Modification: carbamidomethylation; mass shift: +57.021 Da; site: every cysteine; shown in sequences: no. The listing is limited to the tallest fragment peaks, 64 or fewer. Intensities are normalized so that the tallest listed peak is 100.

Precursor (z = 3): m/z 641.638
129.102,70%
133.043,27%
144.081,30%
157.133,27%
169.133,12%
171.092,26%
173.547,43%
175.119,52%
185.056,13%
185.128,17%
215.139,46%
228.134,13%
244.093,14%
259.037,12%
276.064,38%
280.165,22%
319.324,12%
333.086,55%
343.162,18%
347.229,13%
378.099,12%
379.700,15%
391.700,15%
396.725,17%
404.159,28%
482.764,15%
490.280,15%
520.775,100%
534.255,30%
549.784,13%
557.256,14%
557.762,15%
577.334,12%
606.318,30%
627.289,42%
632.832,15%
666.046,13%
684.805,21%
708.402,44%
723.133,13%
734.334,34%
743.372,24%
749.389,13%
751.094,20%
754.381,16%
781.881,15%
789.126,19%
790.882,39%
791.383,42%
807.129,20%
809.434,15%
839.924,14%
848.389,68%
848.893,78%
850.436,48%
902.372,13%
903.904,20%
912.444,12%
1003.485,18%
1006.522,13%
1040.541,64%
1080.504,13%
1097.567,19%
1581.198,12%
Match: VQDIVDADCDRYNALR - 99%
Explained intensity: 31%
Cleavages seen: 8 of 15
Residues whose order the peaks leave open: V1-Q2, A7-D8, C9-D10, R11-L15
Labelled peaks: 133.043: immonium C(cam); 175.119: y1; 228.134: b2; 343.162: b3; 396.725: y6²⁺; 534.255: y8²⁺; 627.289: y10²⁺; 684.805: y11²⁺; 734.334: y12²⁺; 781.881: y13-H2O²⁺; 790.882: y13²⁺; 791.383: y13²⁺ M+1; 848.389: y14²⁺; 848.893: y14²⁺ M+1; 903.904: y15-NH3²⁺

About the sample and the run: Digest: trypsin. Spectra were acquired on Orbitrap Fusion.